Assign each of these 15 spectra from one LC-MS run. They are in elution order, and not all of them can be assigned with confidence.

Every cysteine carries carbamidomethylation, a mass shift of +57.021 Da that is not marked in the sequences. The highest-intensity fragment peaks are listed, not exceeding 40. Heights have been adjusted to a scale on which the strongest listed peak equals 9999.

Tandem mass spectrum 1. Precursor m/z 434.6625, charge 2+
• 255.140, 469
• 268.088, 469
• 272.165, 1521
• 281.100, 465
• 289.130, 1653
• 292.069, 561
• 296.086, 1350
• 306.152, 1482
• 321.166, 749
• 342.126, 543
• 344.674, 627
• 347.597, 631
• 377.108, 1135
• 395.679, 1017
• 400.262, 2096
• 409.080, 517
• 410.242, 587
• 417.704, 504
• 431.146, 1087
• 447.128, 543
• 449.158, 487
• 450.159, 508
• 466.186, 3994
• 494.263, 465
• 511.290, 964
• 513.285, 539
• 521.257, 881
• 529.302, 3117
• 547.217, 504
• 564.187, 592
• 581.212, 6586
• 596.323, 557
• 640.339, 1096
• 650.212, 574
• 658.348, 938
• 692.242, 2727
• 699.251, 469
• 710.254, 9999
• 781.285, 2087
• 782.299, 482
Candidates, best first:
* SAEDCMR [0.85]
* something unlisted [0.15]
Precursor error: -12.7 ppm; Observed mass: 867.310 Da; Order not shown by the fragments: C5-R7
Interpreted peaks: y2-NH3 at 289.130 | y3-NH3 at 449.158 | y3 at 466.186 | y4-NH3 at 564.187 | y4 at 581.212 | y5-H2O at 692.242 | y5 at 710.254 | y6 at 781.285

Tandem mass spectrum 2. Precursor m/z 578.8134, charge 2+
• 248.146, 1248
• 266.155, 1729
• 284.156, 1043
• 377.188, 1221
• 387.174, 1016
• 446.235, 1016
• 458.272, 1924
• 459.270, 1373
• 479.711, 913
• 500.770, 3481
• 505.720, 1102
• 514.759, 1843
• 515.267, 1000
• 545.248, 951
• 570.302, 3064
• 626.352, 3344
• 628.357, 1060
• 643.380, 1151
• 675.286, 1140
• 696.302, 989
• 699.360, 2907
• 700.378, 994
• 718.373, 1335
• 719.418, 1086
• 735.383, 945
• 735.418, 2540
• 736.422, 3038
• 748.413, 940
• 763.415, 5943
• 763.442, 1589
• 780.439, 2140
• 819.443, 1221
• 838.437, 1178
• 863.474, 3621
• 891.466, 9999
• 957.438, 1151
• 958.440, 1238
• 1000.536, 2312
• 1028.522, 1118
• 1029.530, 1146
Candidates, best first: unknown
Observed mass: 1155.612 Da

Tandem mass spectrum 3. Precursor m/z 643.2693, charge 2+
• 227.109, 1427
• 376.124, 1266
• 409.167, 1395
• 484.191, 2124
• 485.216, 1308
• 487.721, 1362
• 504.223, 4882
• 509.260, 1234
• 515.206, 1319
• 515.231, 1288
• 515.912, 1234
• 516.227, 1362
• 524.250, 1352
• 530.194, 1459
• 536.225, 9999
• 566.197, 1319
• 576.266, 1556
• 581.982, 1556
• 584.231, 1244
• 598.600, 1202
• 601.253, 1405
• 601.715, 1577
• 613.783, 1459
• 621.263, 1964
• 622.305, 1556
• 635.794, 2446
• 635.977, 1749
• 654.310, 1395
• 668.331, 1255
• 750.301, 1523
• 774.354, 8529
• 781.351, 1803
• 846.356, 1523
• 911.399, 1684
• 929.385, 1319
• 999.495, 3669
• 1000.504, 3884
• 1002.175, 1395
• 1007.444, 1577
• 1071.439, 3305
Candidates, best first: unidentified
Observed mass: 1284.524 Da

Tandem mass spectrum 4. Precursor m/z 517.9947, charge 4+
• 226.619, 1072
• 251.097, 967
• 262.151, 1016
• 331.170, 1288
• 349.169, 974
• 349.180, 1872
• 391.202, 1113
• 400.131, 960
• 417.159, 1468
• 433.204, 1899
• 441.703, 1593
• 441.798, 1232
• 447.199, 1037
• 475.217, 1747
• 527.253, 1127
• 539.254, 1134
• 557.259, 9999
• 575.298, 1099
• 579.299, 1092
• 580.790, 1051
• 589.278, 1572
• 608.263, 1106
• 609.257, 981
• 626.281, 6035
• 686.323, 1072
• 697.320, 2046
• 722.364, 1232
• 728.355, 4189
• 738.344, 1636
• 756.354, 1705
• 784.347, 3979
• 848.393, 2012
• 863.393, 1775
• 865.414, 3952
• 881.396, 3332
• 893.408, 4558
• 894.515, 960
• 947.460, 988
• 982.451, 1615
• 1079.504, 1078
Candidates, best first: unassigned
Observed mass: 2067.950 Da

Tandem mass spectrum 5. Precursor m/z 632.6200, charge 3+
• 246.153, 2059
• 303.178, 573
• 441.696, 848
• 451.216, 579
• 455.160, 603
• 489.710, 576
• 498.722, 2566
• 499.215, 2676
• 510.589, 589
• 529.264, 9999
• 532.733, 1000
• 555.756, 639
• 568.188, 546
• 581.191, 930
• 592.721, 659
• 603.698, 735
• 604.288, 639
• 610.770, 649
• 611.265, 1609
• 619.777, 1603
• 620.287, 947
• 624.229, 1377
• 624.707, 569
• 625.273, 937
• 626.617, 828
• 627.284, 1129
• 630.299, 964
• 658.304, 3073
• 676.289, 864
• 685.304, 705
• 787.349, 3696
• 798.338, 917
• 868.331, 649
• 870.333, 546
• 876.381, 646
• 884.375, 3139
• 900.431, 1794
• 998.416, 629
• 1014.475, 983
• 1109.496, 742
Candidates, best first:
* KPMSWHDNLEEPADAR [0.99]
Precursor error: -13.2 ppm; Observed mass: 1894.838 Da; Order not shown by the fragments: P2-W5, H6-D7, P12-D14, A15-R16
Interpreted peaks: y2 at 246.153 | b7^2 at 441.696 | b8-H2O^2 at 489.710 | b8^2 at 498.722 | y5 at 529.264 | b10-H2O^2 at 610.770 | b10-NH3^2 at 611.265 | b10^2 at 619.777 | y11-NH3^2 at 625.273 | p-H2O^3 at 626.617 | b5 at 630.299 | y6 at 658.304 | y7 at 787.349 | y15^2 at 884.375 | y8 at 900.431 | y9 at 1014.475 | b9 at 1109.496

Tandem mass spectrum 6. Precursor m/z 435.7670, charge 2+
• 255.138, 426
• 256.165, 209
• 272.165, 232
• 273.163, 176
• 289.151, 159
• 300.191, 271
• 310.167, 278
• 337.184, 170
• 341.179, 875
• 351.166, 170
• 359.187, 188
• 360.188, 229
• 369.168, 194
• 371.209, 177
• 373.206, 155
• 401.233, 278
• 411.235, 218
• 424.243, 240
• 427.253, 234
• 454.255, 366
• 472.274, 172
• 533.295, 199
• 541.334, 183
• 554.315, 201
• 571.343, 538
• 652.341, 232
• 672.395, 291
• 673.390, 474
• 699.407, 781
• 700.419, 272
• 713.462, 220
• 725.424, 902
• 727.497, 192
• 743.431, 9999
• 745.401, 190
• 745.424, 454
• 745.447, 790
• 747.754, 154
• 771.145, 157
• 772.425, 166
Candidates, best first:
* VVTVEPVK [0.40]
* something unlisted [0.60]
Observed mass: 869.519 Da
Interpreted peaks: b3 at 300.191 | p-NH3^2 at 427.253 | y4 at 472.274 | y5-NH3 at 554.315 | y5 at 571.343 | y6 at 672.395

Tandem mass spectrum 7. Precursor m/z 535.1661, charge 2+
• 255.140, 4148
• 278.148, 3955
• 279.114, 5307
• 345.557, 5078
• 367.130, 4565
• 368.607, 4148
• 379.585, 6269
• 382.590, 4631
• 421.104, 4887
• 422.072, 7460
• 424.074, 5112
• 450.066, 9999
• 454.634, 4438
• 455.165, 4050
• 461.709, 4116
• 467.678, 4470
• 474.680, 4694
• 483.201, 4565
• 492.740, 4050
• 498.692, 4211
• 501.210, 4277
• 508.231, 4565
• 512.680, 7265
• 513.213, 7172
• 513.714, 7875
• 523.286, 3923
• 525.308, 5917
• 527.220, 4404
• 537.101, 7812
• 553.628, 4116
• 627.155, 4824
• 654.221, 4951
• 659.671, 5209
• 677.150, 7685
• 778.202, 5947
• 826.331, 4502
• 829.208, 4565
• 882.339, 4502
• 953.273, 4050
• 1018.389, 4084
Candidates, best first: unassigned
Observed mass: 1068.318 Da

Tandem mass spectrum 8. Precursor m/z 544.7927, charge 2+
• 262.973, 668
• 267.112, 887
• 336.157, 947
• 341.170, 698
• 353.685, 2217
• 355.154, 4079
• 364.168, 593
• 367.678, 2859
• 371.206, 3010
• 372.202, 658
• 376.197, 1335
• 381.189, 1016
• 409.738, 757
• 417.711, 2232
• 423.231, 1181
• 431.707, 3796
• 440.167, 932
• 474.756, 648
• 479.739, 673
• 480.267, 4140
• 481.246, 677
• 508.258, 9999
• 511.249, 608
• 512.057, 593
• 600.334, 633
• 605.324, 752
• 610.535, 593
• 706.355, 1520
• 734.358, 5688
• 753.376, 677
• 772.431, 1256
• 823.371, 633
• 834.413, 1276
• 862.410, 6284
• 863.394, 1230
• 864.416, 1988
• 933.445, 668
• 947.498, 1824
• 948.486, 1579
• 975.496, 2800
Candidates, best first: unidentified
Observed mass: 1087.571 Da

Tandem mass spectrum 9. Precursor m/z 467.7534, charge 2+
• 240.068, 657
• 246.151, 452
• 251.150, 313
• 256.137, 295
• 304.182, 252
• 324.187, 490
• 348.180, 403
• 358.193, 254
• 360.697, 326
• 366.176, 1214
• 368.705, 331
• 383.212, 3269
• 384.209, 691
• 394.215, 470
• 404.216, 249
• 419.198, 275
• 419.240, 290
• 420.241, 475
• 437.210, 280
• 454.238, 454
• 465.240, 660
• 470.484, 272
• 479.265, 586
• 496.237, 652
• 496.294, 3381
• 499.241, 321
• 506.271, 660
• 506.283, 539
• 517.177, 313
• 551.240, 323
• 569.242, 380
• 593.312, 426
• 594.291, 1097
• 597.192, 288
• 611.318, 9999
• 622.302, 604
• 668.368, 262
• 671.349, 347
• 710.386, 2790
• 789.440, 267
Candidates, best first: unassigned
Observed mass: 933.492 Da

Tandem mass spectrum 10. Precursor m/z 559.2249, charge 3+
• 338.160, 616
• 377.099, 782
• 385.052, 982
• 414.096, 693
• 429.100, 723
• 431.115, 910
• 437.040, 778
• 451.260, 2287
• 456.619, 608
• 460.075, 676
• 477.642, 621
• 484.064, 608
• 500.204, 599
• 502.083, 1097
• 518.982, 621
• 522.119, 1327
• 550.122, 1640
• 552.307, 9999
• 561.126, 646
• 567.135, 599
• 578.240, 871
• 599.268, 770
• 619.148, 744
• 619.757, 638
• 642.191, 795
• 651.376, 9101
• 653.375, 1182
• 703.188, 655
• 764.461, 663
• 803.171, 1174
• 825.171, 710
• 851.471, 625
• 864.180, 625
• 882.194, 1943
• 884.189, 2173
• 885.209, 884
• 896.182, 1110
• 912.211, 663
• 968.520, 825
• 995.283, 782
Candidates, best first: no confident match
Observed mass: 1674.653 Da

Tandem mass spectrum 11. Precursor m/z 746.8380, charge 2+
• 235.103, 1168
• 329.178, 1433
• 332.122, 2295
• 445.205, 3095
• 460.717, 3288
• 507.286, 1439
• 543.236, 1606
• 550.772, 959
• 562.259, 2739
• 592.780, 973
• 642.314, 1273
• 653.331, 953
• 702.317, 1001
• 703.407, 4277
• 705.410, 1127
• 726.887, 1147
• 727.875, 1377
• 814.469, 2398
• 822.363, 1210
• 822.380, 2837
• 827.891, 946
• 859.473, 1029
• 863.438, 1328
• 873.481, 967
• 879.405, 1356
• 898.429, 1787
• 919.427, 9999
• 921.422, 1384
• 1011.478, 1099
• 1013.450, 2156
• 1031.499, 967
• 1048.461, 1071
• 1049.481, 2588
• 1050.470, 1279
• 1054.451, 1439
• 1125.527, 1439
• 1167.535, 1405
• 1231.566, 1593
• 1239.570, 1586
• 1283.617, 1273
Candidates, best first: no peptide assigned
Observed mass: 1491.661 Da

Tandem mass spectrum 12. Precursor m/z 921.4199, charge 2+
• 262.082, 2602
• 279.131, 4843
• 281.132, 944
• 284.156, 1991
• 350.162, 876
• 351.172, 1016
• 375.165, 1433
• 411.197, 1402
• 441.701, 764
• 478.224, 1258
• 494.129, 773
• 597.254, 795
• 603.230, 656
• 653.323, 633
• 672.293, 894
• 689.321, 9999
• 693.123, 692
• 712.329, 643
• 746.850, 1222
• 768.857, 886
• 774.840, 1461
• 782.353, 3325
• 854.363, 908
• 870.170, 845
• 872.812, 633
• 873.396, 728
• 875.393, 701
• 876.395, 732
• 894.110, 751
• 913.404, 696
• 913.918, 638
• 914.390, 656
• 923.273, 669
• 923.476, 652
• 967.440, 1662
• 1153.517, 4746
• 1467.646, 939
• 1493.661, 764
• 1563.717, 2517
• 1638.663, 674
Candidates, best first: no peptide assigned
Observed mass: 1840.825 Da

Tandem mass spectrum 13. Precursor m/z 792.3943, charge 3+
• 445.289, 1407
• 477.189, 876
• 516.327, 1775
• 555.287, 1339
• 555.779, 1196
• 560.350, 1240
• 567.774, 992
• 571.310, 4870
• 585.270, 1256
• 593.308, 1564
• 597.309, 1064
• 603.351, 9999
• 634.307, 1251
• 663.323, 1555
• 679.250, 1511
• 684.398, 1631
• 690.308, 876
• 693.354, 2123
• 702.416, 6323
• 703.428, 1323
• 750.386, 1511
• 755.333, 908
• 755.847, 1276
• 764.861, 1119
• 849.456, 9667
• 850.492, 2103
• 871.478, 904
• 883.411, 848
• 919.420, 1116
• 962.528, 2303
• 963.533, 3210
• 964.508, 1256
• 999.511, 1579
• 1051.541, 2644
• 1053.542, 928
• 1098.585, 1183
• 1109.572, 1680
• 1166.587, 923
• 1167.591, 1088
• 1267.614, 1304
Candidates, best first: no reliable match
Observed mass: 2374.161 Da

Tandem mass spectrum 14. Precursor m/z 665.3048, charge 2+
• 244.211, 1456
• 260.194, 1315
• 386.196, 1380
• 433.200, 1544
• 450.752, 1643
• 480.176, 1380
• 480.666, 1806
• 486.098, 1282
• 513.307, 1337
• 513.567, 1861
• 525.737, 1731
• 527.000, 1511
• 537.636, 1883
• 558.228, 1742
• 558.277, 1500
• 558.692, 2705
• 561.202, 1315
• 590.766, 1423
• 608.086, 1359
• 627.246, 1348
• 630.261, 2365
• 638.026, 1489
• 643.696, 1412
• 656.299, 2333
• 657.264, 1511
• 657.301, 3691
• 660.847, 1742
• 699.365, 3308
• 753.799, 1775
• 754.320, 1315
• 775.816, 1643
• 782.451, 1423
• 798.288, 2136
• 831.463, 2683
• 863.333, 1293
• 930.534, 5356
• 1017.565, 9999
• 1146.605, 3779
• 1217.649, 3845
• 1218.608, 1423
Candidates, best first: no peptide assigned
Observed mass: 1328.595 Da

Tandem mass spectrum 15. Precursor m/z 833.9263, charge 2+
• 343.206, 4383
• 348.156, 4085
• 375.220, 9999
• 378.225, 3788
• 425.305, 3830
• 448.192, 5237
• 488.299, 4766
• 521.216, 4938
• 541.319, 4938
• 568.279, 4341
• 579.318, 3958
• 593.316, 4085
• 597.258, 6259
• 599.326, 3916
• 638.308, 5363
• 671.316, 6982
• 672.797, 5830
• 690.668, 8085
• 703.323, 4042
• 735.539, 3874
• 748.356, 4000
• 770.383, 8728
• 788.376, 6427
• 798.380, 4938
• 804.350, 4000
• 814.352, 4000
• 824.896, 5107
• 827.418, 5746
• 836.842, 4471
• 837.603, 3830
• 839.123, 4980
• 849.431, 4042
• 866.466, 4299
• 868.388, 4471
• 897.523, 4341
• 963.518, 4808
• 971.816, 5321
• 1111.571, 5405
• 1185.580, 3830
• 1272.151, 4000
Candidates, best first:
* KQNWFQAFEILDK [0.30]
* SGCPRIPREAQAAPR picked at isotope +1 [0.15]
* something unlisted [0.55]
Observed mass: 1665.838 Da
Interpreted peaks for the leading candidate: a3 at 343.206 | y3 at 375.220 | y4 at 488.299 | b10-NH3^2 at 638.308 | y8 at 963.518

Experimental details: Proteolytic enzyme: trypsin. The instrument in this experiment was timsTOF Pro.